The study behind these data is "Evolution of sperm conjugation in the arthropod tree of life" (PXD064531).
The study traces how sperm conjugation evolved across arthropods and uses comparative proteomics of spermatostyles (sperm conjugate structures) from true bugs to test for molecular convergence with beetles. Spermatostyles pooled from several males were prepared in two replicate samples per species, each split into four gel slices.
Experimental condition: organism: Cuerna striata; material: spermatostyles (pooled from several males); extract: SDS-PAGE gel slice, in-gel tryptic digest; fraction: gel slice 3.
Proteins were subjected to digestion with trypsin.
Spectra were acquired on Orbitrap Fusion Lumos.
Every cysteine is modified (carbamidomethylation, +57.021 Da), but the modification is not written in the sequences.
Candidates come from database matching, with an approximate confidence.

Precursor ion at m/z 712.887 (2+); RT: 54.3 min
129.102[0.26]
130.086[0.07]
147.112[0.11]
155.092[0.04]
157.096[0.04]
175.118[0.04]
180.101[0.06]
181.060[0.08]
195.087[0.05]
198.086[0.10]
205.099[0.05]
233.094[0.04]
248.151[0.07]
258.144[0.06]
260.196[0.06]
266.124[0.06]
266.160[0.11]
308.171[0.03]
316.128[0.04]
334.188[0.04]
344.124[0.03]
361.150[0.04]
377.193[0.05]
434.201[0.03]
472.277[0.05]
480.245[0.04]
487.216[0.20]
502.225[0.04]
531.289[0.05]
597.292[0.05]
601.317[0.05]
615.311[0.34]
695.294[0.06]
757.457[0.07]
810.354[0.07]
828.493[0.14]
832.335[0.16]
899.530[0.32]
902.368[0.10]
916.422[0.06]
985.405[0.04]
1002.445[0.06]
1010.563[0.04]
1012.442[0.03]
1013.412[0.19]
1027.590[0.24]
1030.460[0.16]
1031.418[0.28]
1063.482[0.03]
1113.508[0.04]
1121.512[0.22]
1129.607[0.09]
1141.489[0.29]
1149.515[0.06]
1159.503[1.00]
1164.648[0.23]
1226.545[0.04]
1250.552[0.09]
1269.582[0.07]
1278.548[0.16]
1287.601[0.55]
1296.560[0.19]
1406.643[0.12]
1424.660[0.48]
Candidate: LM[Oxidation]HQAALLGEAVR
Confidence: strong, 90%
Formula: C61H105N19O18S | Calculated mass: 1423.7606 Da | Intensity explained: 15% | Bond coverage: 7 of 12 | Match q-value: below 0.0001
Assignments: y9 at 899.530, y10 at 1027.590, y11 at 1164.648, y8 at 828.493, y7 at 757.457, y5 at 531.289, y10-NH3 at 1010.563, y1 at 175.118, b3-CH4SO at 334.188